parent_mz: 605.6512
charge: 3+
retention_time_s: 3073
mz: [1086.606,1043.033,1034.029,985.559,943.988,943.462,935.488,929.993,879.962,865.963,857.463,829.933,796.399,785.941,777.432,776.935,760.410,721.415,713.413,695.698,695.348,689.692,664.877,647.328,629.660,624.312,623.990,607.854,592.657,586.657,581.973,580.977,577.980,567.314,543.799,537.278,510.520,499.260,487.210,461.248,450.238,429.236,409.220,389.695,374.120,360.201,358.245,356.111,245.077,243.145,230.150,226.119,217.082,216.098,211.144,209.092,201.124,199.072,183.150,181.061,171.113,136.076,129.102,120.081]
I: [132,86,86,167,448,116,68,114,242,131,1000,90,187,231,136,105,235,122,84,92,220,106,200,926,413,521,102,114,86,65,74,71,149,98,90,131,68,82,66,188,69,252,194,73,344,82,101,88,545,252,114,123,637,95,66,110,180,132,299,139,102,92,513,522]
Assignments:
- y3 +RNA, 360.20
- y4 +T, 461.25
- y5 +W, 647.33
- y6 +I, 760.41
- y7 +P, 857.46
- y7^2, 429.24
- y8 +K, 985.56
- y9 +T, 1086.61
- y10^2 +K, 607.85
- y11^2 +N, 664.88
- y12^2 +L, 721.42
- y13^2 +E, 785.94
- y14^3 +E, 567.31
- b2 +DE, 245.08
- b3 +E, 374.12
- y13-18^2, 776.94
- y13-17^2, 777.43
- b3-18, 356.11
- a2, 217.08
- internal PI-28, 183.15
- internal PI, 211.14
- internal KT, 230.15
- internal NK, 243.15
- internal KTK, 358.25
Call: DEELNKTKPIWTRNA, firm
Elemental formula: C79H127N23O26
Calculated mass: 1813.9323 Da
Precursor error: -0.3 ppm
Bond coverage: 12 of 14
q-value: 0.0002
Organism: Trichoplusia ni

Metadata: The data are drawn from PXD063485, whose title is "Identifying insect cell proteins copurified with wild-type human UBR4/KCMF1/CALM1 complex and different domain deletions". Origin (species): Trichoplusia ni. The sample: strain: High Five cells; material: purified recombinant human UBR4/KCMF1/CALM1 complex with copurified insect proteins; extract: HisTrap affinity and size-exclusion purification. Proteolysis was carried out with Asp-N. These are HCD spectra acquired on Orbitrap Exploris 480.